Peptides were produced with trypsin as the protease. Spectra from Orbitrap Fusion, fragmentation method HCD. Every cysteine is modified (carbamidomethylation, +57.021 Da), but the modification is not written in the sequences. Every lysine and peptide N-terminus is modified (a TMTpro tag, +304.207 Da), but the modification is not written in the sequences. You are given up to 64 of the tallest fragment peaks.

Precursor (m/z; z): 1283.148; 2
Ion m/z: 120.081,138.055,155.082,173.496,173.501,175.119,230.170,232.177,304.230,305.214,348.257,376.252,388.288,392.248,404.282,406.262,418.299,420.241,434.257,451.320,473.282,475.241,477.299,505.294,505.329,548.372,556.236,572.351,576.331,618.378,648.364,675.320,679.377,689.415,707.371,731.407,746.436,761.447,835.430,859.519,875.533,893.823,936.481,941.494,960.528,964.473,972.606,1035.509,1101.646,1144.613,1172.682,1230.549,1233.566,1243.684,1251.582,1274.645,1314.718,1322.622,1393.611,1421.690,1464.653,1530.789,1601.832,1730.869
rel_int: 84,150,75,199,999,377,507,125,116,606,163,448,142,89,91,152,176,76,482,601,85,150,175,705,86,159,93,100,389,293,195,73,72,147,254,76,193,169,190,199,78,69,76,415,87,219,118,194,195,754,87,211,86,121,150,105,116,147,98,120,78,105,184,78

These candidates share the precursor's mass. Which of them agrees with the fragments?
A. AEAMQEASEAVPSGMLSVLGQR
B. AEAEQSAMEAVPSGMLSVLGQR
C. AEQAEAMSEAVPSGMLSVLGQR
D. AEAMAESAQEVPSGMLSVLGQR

Select A (AEAMQEASEAVPSGMLSVLGQR). b and y ions that find a matching peak: 20 for A, 13 for B, 14 for C and 12 for D.

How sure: 99%
Identified fragments:
175.12: y1 +R
473.28: y4 +LGQ
572.35: y5 +V
960.53: y9
1144.61: y11 +PS
1243.68: y12 +V
1314.72: y13 +A
1530.79: y15 +SE
1601.83: y16 +A
1730.87: y17 +E
376.25: b1 +A
505.29: b2 +E
576.33: b3 +A
707.37: b4 +M
835.43: b5 +Q
964.47: b6 +E
1035.51: b7 +A
1251.58: b9 +SE
1322.62: b10 +A
1421.69: b11 +V
1233.57: b9-H2O
348.26: a1
477.30: a2
679.38: a4
936.48: a6
1274.65: prec-NH3++
305.21: whole tag